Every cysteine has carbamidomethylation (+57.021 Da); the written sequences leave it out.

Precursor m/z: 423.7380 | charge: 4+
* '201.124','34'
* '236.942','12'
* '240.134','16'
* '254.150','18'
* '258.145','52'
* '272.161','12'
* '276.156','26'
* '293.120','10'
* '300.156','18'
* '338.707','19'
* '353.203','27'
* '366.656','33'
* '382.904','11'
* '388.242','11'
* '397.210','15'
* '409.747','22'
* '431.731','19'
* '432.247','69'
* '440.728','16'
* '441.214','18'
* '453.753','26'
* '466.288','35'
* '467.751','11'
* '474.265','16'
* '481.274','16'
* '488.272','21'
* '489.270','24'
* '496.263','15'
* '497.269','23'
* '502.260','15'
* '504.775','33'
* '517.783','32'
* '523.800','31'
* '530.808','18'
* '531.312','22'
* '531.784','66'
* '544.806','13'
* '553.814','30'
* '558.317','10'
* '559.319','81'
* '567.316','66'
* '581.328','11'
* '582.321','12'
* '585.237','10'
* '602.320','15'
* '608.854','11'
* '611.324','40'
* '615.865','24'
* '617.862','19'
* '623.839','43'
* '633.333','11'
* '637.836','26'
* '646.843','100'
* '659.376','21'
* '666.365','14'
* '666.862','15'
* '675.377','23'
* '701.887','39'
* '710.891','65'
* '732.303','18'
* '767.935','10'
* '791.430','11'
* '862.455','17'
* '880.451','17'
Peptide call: unidentified

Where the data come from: Experimental condition: organism: Escherichia coli prey with Bdellovibrio bacteriovorus predator; strain: B. bacteriovorus HD100 Δbd0875 on E. coli S17-1; material: empty bdelloplasts enriched by Percoll gradient; genotype: predator deletion of bd0875 (MIDAS adhesin). Enzyme: trypsin. Spectra were acquired by HCD fragmentation; the instrument was Q Exactive.